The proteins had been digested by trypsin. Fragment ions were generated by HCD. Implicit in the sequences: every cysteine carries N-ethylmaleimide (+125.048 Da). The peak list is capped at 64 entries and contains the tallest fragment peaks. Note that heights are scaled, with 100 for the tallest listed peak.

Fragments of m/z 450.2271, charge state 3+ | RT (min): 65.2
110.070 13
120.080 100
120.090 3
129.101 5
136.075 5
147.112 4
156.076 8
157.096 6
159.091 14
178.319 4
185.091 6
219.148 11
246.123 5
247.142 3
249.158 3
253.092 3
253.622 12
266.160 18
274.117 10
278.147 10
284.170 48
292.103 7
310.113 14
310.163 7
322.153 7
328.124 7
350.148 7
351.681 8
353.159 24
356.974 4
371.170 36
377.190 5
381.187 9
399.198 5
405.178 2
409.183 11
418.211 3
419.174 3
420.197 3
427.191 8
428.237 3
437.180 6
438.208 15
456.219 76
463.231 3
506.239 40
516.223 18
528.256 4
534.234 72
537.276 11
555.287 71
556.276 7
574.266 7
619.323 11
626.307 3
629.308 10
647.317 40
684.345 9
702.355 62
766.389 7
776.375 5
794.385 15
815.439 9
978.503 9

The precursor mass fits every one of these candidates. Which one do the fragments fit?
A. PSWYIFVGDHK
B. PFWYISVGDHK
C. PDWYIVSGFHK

Chosen: A (PSWYIFVGDHK). Count the b and y ions that match: 16 for A, 8 for B and 3 for C.

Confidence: very strong, 99%
Fragment matches: y1 (147.11), y2 (284.17), y3 (399.20), y4 (456.22), y5 (555.29), y5++ (278.15), y6 (702.36), y6++ (351.68), y7 (815.44), y8 (978.50), y10++ (626.31), b2 (185.09), b3 (371.17), b4 (534.23), b5 (647.32), b6 (794.39), y1-H2O (129.10), y2-H2O (266.16), y3-H2O (381.19), y4-H2O (438.21), y5-H2O (537.28), y6-H2O (684.35), b3-H2O (353.16), b4-H2O (516.22), b5-H2O (629.31), b6-H2O (776.38), a2 (157.10), a4 (506.24), a5 (619.32), a6 (766.39), int FV-CO (219.15), int SW-CO (246.12), int FV (247.14), int DH (253.09), int SW (274.12), int GDH (310.11), int WY-CO (322.15), int WY (350.15), int VGDH (409.18), int SWY (437.18), int WYI (463.23), imm. H (110.07), imm. F (120.08), imm. Y (136.08), imm. W (159.09)